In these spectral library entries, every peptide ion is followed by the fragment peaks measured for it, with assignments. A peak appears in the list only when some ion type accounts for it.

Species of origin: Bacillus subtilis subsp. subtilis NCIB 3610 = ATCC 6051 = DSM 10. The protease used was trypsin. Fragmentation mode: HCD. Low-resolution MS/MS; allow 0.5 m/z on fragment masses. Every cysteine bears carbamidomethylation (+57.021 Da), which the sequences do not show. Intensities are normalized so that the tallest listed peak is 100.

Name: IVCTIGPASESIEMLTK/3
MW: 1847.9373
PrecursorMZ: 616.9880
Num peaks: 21
213.17 52 b2
248.14 46 y2
361.17 49 y3
373.10 30 b3
406.97 29 b8²⁺
474.20 26 b4
492.22 52 y4
587.16 23 b5
603.30 27 y11²⁺ or y5-H2O
621.23 89 y5
622.36 33 y5 iso1
631.70 16 y12²⁺
644.19 48 b6
645.24 22 b6 iso1
734.32 37 y6
735.35 16 y6 iso1
821.30 100 y7
950.41 32 y8
951.48 17 y8 iso1
1037.52 48 y9
1108.52 17 y10
Confidence: 99%

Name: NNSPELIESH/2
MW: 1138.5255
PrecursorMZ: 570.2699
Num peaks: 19
201.17 9 a2
212.10 59 b2-NH3
225.11 16 y2-H2O
229.18 100 b2
243.18 50 y2
298.05 17 b3-H2O
299.12 23 b3-NH3
316.15 21 b3
354.08 27 y3-H2O
372.18 56 y3
396.27 9 b4-NH3
412.73 39 y7²⁺
485.22 41 y4
561.48 16 parent-H2O²⁺
598.21 29 y5
727.22 15 y6
824.32 74 y7
825.27 24 y7 iso1
911.34 19 y8
Confidence: 99%